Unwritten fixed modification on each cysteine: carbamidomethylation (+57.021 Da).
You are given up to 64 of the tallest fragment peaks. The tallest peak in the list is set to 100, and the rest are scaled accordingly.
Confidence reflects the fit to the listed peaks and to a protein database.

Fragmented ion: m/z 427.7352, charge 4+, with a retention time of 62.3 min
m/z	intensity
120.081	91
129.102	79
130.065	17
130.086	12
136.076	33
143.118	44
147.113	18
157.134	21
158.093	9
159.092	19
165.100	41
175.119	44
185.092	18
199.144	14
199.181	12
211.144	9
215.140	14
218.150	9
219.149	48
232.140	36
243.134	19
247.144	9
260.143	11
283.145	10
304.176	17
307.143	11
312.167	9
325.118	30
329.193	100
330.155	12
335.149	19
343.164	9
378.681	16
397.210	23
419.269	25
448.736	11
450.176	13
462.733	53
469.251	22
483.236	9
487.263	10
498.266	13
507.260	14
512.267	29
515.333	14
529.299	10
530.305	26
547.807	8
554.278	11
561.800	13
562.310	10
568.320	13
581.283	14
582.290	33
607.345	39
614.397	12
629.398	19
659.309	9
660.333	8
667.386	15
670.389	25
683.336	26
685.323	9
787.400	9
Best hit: MKLEEGVHVVVGTPGR
Chance of being right: 99%
Molecular formula: C74H126N22O22S
Theoretical neutral mass: 1706.9138 Da
Precursor error: -1.2 ppm
Share of listed intensity explained: 31%
Cleavages seen: 9 of 15
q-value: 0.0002
Measured neutral mass: 1706.912 Da
Order not shown by the fragments: M1-K2, L3-V7, G12-T13
Labelled peaks:
y1 175.119
y2 232.140
y3 329.193
y3²⁺ 165.100
y5 487.263
b2 260.143
b7 787.400
b8²⁺ 462.733
b9²⁺ 512.267
b10²⁺ 561.800
y1-NH3 158.093
y3-NH3 312.167
y5-H2O 469.251
y6-H2O 568.320
y7-H2O 667.386
y11-H2O²⁺ 530.305

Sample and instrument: The biological source of the sample is Nematostella vectensis. The digestion used trypsin. Fragment spectra were generated by HCD and measured on Q Exactive.